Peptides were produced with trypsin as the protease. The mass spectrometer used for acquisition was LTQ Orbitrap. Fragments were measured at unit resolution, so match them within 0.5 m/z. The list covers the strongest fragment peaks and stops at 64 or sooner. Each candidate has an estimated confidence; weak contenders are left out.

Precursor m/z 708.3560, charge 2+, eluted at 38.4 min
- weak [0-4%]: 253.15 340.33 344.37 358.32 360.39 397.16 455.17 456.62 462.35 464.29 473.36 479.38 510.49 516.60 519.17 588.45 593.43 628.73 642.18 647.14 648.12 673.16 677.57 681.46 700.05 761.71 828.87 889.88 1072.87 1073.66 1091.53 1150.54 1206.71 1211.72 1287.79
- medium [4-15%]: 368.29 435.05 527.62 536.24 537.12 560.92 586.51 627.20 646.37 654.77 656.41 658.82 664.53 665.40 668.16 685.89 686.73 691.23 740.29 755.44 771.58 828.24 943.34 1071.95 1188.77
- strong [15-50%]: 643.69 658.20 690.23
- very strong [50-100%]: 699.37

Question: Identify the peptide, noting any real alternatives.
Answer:
  ETLEDGLPVHDGK(+6) [99%]

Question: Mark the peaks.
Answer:
455.17	b4-H2O
627.20	b6-H2O
643.69	y12^2
658.20	y6
699.37	p-H2O^2
740.29	b7-H2O
828.24	y8
943.34	y9
1091.53	b10

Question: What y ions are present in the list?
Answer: y6, y8, y9 and y12.